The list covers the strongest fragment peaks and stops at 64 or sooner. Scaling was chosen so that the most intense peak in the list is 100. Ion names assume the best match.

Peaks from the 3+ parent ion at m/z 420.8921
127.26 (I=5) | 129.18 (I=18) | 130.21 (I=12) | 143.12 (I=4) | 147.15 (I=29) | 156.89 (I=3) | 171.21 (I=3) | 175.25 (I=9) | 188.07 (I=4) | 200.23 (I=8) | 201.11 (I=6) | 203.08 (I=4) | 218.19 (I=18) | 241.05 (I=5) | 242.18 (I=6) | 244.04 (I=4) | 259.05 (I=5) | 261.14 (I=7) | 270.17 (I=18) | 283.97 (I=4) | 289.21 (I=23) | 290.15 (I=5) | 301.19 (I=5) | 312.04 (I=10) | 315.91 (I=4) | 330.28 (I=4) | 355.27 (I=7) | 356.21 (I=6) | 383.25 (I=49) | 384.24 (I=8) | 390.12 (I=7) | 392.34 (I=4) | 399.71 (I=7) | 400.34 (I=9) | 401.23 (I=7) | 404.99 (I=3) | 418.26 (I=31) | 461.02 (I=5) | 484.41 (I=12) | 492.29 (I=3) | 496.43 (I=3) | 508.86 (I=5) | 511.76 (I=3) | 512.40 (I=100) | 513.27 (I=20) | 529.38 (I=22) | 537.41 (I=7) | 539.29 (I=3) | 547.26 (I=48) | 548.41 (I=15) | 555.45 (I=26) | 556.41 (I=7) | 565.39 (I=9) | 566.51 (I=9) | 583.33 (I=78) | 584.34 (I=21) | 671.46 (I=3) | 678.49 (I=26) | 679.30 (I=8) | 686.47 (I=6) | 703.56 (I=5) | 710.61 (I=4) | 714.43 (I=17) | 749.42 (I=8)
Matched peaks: {"a1": 129.18, "y1": 147.15, "y2": 218.19, "a2": 242.18, "b2": 270.17, "y3": 289.21, "a3": 355.27, "b3": 383.25, "b3 M+1": 384.24, "y4": 418.26, "y9++": 496.43, "b4": 512.40, "b4 M+1": 513.27, "y5": 547.26, "y5 M+1": 548.41, "b5-H2O": 565.39, "b5": 583.33, "b5 M+1": 584.34, "b6": 714.43, "y7": 749.42}
Top candidate: RILEAMEEAAK
P(correct): 99%
Modified residues: none
Formula: C53H93N15O18S
Calculated monoisotopic mass: 1259.6544 Da
Mass error: +0.1 ppm
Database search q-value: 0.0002
Protein match: CoA ester lyase (mclA, P71503)
Location: 280-290
Observed mass: 1259.654 Da
Stretches of unproven order: R1-I2

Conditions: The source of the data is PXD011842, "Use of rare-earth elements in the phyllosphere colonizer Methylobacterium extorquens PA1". The sample originates from Methylorubrum extorquens PA1. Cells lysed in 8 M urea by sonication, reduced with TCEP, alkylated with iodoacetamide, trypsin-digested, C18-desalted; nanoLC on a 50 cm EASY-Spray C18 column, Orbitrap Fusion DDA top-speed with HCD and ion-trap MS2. Sample details: strain: PA1; material: bacterial cells. enzyme=trypsin. Setup: Orbitrap Fusion, HCD. The fragment scans are low resolution (about ±0.5 m/z).